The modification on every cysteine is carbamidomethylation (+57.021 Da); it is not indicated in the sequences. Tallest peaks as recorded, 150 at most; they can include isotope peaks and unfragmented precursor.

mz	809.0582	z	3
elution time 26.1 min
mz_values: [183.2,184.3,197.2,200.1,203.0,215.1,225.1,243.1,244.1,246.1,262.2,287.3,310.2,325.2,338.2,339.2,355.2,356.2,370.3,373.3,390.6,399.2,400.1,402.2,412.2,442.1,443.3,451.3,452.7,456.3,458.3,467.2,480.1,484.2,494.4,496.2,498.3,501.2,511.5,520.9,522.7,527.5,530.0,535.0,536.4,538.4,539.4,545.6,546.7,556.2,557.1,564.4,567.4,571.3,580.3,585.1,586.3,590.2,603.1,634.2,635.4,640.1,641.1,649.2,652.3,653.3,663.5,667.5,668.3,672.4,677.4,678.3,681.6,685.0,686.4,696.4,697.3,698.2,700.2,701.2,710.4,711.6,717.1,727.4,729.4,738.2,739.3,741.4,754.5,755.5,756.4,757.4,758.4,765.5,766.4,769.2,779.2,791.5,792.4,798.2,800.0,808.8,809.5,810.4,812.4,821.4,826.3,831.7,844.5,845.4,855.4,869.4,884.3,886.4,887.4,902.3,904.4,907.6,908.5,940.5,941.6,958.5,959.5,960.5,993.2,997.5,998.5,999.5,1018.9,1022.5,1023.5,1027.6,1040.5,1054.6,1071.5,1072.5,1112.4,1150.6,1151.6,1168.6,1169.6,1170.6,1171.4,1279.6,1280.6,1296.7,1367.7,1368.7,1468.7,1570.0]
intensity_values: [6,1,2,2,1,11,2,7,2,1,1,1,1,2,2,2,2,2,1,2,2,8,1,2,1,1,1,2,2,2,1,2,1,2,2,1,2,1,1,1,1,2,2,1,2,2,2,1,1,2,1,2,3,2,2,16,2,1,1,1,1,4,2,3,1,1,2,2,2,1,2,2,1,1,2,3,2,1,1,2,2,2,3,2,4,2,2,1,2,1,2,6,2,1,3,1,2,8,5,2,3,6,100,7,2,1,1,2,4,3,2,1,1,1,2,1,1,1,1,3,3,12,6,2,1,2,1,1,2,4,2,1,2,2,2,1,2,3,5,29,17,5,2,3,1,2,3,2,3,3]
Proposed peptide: EIISNNGQTTAQPINSGDSVHDK (99%)
Chemical formula: C99H161N31O40 | Mass error: +0.4 ppm | Explained intensity: 36% | Backbone bonds with an ion: 14 of 22 | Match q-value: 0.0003 | Measured neutral mass: 2424.153 Da | Residues the ladder does not order: S4-T9, G17-S19, D22-K23
Fragment annotation:
215.1,a2
243.1,b2
262.2,y2
338.2,b3-H2O
356.2,b3
399.2,y3
400.1,y3 13C
498.3,y4
539.4,b5-H2O
567.4,y5-H2O
585.1,y11^2 or y5
649.2,y12^2
653.3,b6-H2O
710.4,b7-H2O
757.4,y7
758.4,y7 13C
766.4,y22^3
791.5,b15^2
844.5,y8
958.5,y9
959.5,y9 13C
1040.5,b10-H2O
1054.6,y10-NH3
1071.5,y10
1072.5,y10 13C
1150.6,y11-H2O
1151.6,y11-NH3
1168.6,y11
1169.6,y11 13C
1279.6,y12-NH3
1280.6,y12-NH3 13C
1296.7,y12
1367.7,y13
1368.7,y13 13C
1468.7,y14

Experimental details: Sample details: organism: enrichment culture (Acetobacterium wieringae and Comamonas sp.); material: cells; medium: H2/bicarbonate minimal medium; treatment: isoprene; time: 10 days. The proteins had been digested by trypsin. Fragment spectra were generated by HCD and measured on Orbitrap Fusion Lumos. MS2 resolution: low (0.5 m/z tolerance).